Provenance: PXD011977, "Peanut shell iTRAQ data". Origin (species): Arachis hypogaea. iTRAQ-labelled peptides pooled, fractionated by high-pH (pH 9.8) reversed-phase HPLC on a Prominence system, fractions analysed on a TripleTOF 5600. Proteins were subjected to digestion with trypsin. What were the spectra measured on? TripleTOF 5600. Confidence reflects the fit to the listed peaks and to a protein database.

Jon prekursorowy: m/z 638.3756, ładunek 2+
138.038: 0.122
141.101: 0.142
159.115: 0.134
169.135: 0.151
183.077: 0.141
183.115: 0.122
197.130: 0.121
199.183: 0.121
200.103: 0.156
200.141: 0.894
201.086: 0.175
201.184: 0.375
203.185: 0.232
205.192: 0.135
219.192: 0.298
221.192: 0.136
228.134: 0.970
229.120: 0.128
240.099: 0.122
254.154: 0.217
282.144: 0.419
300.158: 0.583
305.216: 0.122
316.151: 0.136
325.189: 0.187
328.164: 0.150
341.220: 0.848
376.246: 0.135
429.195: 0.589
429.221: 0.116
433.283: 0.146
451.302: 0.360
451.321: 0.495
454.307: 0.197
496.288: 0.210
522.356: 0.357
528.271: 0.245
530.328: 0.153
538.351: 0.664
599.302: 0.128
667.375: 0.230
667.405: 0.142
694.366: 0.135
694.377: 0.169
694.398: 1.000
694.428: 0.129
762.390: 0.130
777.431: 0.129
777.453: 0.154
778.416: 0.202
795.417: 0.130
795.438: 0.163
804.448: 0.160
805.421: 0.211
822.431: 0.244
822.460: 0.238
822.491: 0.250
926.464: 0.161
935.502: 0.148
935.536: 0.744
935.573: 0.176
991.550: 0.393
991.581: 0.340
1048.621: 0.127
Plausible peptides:
* NLILQGDAK[iTRAQ8plex] (confidence 0.99)
Modified residues: an iTRAQ 8-plex tag on K9
Monoisotopic mass: 1274.7501 Da
Precursor mass error: -10.5 ppm
Share of listed intensity explained: 37%
Bonds covered: 6 of 8
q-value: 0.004
Order taken from the database: N1-L2, G6-D7
Assignments: 200.14 = a_2, 228.13 = b_2, 341.22 = b_3, 451.32 = y_1, 454.31 = b_4, 522.36 = y_2, 694.40 = y_4, 804.45 = y_5-H2O, 805.42 = y_5-NH3, 822.46 = y_5, 935.54 = y_6, 1048.62 = y_7